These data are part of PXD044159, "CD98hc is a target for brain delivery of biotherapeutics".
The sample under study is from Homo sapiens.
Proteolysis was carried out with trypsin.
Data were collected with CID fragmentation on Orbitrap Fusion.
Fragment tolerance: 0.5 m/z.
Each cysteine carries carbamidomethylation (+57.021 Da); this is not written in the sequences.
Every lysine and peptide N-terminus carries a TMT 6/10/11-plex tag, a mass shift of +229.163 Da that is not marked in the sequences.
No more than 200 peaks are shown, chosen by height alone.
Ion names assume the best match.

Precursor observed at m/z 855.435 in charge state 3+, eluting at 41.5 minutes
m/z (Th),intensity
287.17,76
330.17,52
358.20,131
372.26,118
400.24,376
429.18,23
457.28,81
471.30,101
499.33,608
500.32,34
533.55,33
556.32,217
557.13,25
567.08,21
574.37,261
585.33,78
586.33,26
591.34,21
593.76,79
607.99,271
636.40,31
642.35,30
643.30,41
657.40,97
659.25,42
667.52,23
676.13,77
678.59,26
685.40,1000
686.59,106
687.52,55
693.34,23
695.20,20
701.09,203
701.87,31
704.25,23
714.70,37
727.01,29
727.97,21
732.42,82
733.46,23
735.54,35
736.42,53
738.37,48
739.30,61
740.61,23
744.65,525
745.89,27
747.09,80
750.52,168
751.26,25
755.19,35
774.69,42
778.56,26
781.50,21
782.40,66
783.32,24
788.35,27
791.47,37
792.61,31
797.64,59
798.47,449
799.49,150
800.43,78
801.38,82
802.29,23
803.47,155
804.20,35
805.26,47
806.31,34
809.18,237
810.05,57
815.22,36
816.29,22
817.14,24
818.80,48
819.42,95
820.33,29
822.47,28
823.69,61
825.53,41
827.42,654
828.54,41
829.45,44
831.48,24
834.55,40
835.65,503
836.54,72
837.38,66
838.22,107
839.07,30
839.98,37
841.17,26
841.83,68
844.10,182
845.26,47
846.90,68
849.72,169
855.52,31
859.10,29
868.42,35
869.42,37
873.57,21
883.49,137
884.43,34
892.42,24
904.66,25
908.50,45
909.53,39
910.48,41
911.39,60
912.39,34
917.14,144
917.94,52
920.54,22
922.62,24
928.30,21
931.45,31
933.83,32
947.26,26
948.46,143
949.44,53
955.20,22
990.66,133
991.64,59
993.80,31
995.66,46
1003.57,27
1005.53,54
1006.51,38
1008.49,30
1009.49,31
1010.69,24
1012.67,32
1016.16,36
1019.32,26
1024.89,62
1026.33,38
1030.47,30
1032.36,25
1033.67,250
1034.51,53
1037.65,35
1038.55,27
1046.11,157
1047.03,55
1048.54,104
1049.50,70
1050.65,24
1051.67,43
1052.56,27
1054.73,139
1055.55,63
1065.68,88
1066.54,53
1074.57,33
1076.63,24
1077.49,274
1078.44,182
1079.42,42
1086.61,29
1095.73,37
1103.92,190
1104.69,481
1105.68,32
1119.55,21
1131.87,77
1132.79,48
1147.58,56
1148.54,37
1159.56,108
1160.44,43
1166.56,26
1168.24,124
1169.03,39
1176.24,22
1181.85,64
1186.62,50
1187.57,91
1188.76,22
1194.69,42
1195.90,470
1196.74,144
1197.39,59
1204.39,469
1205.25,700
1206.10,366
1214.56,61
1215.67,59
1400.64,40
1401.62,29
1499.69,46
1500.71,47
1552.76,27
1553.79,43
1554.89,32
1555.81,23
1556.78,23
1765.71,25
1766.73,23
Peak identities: 499.33 y4 | 400.24 y7²⁺ +SGR | 1065.68 y9 +HE | 744.65 y12²⁺ +HWV | 809.18 y13²⁺ +E | 917.14 y15²⁺ +SE | 990.66 y16²⁺ +F | 1054.73 y17²⁺ +Q | 1103.92 y18²⁺ +V | 358.20 b1 +Q | 457.28 b2 +V | 585.33 b3 +Q | 732.42 b4 +F | 819.42 b5 +S | 948.46 b6 +E | 1077.49 b7 +E | 1214.56 b8 +H | 607.99 b8²⁺ | 1400.64 b9 +W | 701.09 b9²⁺ | 1499.69 b10 +V | 750.52 b10²⁺ | 883.49 b12²⁺ +HE | 1033.67 b15²⁺ +SGR | 1195.90 b18²⁺ +PVQ | 1048.54 y9-NH3 | 801.38 b5-H2O | 849.72 precursor-H2O³⁺ | 500.32 y4 iso1 | 586.33 b3 iso1 | 733.46 b4 iso1 | 802.29 b5-H2O iso1 | 820.33 b5 iso1 | 949.44 b6 iso1 | 1049.50 y9-NH3 iso1 | 1066.54 y9 iso1 | 1078.44 b7 iso1 | 1215.67 b8 iso1 | 1401.62 b9 iso1 | 1500.71 b10 iso1
ID: QVQFSEEHWVHESGRPVQR
Reliability: 99%
Mods: only the fixed ones | Monoisotopic mass: 2563.2883 Da | Bonds covered: 13 of 18 | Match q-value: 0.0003 | Protein match: Basement membrane-specific heparan sulfate proteoglycan core protein (HSPG2, P98160) | Position in protein: 661-679 | Measured neutral mass: 2563.283 Da | Residues whose order the peaks leave open: H11-E12, S13-R15, P16-Q18